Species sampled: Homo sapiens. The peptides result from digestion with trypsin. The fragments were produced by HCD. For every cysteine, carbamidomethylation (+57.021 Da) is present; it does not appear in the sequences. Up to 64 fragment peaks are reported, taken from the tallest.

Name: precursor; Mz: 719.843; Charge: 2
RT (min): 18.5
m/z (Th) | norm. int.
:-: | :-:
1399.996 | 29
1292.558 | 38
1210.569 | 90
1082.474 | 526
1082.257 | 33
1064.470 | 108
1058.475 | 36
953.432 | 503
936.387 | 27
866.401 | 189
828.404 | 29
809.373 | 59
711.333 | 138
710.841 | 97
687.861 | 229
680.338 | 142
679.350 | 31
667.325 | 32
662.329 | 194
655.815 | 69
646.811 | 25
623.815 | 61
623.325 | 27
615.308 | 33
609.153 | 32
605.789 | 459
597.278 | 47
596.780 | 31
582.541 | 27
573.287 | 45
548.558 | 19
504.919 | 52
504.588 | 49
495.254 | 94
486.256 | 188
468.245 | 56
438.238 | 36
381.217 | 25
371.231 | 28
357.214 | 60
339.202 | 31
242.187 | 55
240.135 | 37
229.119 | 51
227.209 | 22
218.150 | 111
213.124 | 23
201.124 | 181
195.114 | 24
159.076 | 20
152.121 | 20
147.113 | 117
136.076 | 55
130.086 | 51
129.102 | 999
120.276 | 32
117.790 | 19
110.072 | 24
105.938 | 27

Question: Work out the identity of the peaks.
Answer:
147.113	y1+ +K
218.150	y2+ +A
381.217	y3+ +Y
438.238	y4+ +G
495.254	y5+ +G
680.338	y7+ +GQ
809.373	y8+ +E
866.401	y9+ +G
953.432	y10+ +S
1082.474	y11+ +E
1210.569	y12+ +K
605.789	y12++
662.329	y13++ +L
229.119	b2+ +DL
357.214	b3+ +K
486.256	b4+ +E
573.287	b5+ +S
1058.475	b11+
129.102	y1-H2O+
130.086	y1-NH3+
1064.470	y11-H2O+
596.780	y12-H2O++
597.278	y12-NH3++
339.202	b3-H2O+
468.245	b4-H2O+
201.124	a2+
710.841	parent-H2O++
711.333	parent-NH3++
242.187	internal LK
371.231	internal LKE
136.076	imm. Y

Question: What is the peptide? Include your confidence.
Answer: DLKESGEGQGGYAK
Conf.: near certain, 99%

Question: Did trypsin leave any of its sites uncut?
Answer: 1 in total, after K3.